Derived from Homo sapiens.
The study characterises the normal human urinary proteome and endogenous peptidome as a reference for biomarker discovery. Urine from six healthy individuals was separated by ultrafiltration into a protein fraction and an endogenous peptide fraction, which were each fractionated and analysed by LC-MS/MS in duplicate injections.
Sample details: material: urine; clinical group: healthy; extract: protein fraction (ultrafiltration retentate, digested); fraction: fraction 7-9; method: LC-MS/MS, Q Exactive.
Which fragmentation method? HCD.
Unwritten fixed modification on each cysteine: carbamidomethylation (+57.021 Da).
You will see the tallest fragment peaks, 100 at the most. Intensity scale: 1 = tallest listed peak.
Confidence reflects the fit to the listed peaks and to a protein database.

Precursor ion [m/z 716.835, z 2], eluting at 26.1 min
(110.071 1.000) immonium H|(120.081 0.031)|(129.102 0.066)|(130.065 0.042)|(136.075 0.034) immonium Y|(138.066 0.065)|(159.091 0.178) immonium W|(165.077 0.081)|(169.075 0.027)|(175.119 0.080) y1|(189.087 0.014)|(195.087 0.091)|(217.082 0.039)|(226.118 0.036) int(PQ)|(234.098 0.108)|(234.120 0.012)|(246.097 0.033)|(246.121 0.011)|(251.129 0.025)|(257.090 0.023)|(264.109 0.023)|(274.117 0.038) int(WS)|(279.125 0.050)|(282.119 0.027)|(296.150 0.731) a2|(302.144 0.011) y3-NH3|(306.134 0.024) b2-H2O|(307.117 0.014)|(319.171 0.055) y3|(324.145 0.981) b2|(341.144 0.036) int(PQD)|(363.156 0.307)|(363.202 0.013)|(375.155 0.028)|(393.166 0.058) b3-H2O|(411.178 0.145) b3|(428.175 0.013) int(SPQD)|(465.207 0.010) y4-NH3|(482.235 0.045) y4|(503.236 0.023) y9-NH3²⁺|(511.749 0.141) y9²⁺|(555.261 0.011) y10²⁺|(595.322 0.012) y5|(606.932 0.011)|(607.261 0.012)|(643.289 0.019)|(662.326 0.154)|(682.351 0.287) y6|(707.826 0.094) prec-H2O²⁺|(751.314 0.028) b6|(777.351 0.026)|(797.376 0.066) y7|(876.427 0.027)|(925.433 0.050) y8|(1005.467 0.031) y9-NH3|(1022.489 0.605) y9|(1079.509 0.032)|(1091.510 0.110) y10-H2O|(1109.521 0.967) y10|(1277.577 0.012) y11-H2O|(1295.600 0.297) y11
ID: HWSPQDSLYGSR (prob. 99%)
Molecular formula: C63H89N19O20; Calculated mass: 1431.6531 Da; Source protein: Glutaminyl-peptide cyclotransferase (QPCT, Q16769); Position in protein: 206-217; Measured neutral mass: 1431.655 Da; Order taken from the database: G10-S11